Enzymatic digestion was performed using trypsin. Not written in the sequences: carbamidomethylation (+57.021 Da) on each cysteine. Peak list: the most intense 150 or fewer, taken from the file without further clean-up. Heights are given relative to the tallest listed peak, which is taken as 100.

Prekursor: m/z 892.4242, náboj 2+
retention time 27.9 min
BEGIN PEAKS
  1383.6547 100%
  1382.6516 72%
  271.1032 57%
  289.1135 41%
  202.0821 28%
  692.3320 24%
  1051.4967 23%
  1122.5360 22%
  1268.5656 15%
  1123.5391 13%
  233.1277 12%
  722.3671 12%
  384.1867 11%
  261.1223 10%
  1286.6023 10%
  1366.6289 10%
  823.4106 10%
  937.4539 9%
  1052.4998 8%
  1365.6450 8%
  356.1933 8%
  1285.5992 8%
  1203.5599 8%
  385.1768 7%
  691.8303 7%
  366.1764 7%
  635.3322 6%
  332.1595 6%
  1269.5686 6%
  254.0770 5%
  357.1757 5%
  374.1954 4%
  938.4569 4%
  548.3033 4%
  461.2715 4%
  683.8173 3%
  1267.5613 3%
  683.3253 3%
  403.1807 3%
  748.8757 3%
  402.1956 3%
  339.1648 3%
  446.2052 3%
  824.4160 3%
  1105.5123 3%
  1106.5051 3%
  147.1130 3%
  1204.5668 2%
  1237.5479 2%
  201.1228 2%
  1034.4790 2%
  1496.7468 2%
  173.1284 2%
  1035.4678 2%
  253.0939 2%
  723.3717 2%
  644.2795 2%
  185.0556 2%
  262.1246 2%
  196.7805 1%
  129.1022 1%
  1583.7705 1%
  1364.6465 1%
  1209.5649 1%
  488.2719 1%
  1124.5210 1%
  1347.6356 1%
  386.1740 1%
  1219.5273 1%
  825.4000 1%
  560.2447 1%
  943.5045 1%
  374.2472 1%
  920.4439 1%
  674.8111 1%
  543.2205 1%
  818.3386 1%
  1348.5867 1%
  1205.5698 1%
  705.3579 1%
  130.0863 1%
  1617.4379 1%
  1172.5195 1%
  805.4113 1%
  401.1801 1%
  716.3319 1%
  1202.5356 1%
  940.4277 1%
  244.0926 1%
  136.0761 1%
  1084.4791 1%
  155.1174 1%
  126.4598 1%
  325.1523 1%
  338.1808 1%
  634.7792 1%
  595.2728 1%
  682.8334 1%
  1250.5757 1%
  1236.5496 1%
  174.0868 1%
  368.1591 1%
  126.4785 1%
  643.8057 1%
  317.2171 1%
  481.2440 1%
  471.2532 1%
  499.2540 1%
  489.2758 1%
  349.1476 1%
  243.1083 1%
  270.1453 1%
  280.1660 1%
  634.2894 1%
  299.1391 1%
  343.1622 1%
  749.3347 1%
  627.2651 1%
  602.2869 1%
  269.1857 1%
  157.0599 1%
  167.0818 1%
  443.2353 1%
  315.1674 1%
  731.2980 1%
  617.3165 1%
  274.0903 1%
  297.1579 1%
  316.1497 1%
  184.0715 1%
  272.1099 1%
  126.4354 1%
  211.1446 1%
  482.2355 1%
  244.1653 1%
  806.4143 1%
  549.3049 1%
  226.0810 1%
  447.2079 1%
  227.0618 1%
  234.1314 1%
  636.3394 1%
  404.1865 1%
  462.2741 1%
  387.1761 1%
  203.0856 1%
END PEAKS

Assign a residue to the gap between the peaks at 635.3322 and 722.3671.
The residue mass of serine (S) is 87.0320, which matches the gap of 87.0349.

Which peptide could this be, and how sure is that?
SNSLPYANNTSSSSGGIK
ID confidence: 99%
Competing matches: none found

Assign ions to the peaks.
mz,ion
129.1022,y1-H2O
130.0863,y1-NH3
136.0761,immonium Y
147.1130,y1
173.1284,SL-CO internal
174.0868,a2
184.0715,b2-H2O
185.0556,b2-NH3
201.1228,SL internal
202.0821,b2
203.0856,b2 isotope
211.1446,LP internal
261.1223,a3
262.1246,a3 isotope
271.1032,b3-H2O
289.1135,b3
315.1674,NSL internal
317.2171,y3
332.1595,PYA internal
349.1476,YAN internal
384.1867,b4-H2O
401.1801,ANNT internal
402.1956,b4
446.2052,PYAN internal
447.2079,PYAN internal isotope
461.2715,y5
462.2741,y5 isotope
471.2532,a5
481.2440,b5-H2O
499.2540,b5
548.3033,y6
549.3049,y6 isotope
560.2447,PYANN internal
635.3322,y7
636.3394,y7 isotope
691.8303,y14 2+
722.3671,y8
723.3717,y8 isotope
805.4113,y9-H2O
806.4143,y9-H2O isotope
823.4106,y9
824.4160,y9 isotope
937.4539,y10
938.4569,y10 isotope
1034.4790,y11-NH3
1051.4967,y11
1052.4998,y11 isotope
1105.5123,y12-NH3
1122.5360,y12
1123.5391,y12 isotope
1219.5273,b12-NH3
1236.5496,b12
1268.5656,y13-NH3
1269.5686,y13-NH3 isotope
1285.5992,y13
1286.6023,y13 isotope
1364.6465,y14-H2O
1382.6516,y14
1383.6547,y14 isotope

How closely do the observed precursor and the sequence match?
Theory gives m/z 892.4265; the error is then -2.6 ppm.

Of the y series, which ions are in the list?
y1, y3, y5, y6, y7, y8, y9, y10, y11, y12, y13 and y14.

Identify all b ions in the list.
b2, b3, b4, b5 and b12.

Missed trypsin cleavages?
Zero missed sites.